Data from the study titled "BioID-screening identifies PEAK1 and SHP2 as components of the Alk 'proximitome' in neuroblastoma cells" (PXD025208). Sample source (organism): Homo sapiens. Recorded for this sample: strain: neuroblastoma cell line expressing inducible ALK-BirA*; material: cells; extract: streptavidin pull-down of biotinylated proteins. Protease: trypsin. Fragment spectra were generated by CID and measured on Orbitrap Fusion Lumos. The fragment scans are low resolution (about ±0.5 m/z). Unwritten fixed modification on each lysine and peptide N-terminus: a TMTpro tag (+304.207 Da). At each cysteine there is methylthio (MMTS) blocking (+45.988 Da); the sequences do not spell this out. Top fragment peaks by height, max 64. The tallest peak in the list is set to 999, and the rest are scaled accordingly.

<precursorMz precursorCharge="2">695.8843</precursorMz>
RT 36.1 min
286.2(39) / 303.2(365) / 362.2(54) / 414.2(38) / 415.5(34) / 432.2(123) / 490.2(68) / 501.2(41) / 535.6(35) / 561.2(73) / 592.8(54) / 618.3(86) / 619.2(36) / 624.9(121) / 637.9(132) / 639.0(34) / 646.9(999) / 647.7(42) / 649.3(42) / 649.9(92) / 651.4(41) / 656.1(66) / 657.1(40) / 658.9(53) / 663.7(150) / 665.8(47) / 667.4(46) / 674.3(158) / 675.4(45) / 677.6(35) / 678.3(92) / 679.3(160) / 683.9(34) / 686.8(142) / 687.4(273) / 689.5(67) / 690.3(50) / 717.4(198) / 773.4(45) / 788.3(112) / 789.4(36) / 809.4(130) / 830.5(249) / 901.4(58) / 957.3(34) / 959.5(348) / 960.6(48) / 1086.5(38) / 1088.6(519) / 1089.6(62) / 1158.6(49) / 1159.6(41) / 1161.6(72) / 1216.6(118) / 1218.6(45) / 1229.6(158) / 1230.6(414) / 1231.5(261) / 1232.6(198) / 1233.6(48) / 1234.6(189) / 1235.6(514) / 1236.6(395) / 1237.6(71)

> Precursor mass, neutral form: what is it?
The m/z less the proton mass (1.00728), all multiplied by 2, is 1389.754 Da.

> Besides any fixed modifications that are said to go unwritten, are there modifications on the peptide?
No modification to report.

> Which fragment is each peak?
303.2 y2, 432.2 y3, 561.2 y4, 674.3 y5, 773.4 y6, 901.4 y7, 362.2 b1, 490.2 b2, 618.3 b3, 717.4 b4, 830.5 b5, 959.5 b6, 1088.6 b7, 1216.6 b8, 286.2 y2-NH3, 414.2 y3-H2O, 689.5 a4, 686.8 precursor-H2O 2+, 619.2 b3 isotope, 675.4 y5 isotope, 960.6 b6 isotope, 1089.6 b7 isotope

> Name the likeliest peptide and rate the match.
GQQVIEEQR
Probability correct: 0.99

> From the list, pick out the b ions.
b1, b2, b3, b4, b5, b6, b7 and b8.